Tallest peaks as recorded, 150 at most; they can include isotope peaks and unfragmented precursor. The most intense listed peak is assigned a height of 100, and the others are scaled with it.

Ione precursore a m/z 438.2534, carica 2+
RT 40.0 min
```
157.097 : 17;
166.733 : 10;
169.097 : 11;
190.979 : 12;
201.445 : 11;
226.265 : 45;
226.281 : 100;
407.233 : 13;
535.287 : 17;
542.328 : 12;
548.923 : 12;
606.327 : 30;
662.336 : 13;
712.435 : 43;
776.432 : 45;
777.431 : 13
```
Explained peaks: y3 +M[Oxidation]LK 407.233 | y4 +Q 535.287 | y5 +A 606.327 | y7 +GL 776.432 | b2 +VG 157.097 | y5-CH4SO 542.328 | y7-CH4SO 712.435 | y7 M+1 777.431
Candidate: VGLAQM[Oxidation]LK
Match probability: 99%
Formula: C38H70N10O11S
Precursor mass error: -2.7 ppm
Matched intensity: 47%
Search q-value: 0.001
Source protein: pyridoxal 5'-phosphate synthase (glutamine hydrolyzing) (CHLRE_15g643550v5, A0A2K3CWZ6)
Organism: Chlamydomonas reinhardtii
Precursor neutral mass: 874.492 Da
Residues the ladder does not order: M6-K8

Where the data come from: Species in the dataset: Synechocystis sp. PCC 6803 and Chlamydomonas reinhardtii. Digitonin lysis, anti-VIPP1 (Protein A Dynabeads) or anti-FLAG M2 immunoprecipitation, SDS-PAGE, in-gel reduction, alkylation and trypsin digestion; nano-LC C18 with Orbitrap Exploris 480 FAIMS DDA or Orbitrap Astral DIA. Conditions of this sample: extract: co-immunoprecipitation eluate, in-gel trypsin digest. The proteins were cleaved with trypsin. The fragmentation method was HCD.